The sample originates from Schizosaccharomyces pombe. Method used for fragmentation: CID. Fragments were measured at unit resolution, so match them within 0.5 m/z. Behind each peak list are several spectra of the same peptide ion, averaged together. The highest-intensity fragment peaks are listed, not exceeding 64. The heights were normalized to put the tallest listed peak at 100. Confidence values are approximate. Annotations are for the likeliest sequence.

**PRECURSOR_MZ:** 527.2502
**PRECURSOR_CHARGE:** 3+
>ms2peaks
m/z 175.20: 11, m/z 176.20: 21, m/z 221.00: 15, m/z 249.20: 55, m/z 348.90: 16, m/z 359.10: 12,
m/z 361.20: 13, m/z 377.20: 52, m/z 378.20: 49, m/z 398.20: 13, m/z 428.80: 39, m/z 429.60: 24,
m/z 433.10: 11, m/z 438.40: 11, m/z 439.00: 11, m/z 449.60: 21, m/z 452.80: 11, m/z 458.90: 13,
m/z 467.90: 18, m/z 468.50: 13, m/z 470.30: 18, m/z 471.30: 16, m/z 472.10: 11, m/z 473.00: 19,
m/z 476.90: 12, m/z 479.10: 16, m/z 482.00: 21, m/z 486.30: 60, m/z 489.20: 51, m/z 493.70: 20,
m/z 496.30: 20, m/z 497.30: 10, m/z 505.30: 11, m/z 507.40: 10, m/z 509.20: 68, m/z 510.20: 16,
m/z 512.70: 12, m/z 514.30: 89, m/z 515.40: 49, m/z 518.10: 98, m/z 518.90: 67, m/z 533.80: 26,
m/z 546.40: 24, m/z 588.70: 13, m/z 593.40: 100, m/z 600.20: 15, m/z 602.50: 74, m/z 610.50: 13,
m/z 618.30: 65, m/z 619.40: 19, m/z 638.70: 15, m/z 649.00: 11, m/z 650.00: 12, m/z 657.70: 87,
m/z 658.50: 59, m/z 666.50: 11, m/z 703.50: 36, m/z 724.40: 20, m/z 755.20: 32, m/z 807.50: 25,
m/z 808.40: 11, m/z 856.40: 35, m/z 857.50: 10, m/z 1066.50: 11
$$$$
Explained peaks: 175.20: y(1) +R | 361.20: y(3) +GE | 489.20: y(4) +Q | 618.30: y(5) +E | 755.20: y(6) +H | 856.40: y(7) +T | 428.80: y(7)(2+) | 1066.50: y(9) +PL | 533.80: y(9)(2+) | 602.50: y(10)(2+) +H | 666.50: y(11)(2+) +Q | 249.20: b(2) +Q(-17.03)H | 377.20: b(3) +Q | 514.30: b(4) +H | 724.40: b(6) +PL | 482.00: b(8)(2+) +TH | 546.40: b(9)(2+) +E | 610.50: b(10)(2+) +Q | 638.70: b(11)(2+) +G | 703.50: b(12)(2+) +E | 600.20: y(5)-H2O | 496.30: b(4)-H2O | 619.40: y(5) 13C | 857.50: y(7) 13C
Call: Q(-17.03)HQHPLTHEQGER [almost certain, 99%]
Modifications: cyclisation to pyroglutamate on Q1
Monoisotopic mass: 1578.7288 Da
Intensity explained: 41%
Cleavages seen: 10 of 12
Source protein: Cell division control protein 42 homolog (cdc42, Q01112)
Protein positions: 132-144
Order not fixed by the main ion series: Q1-H2, P5-L6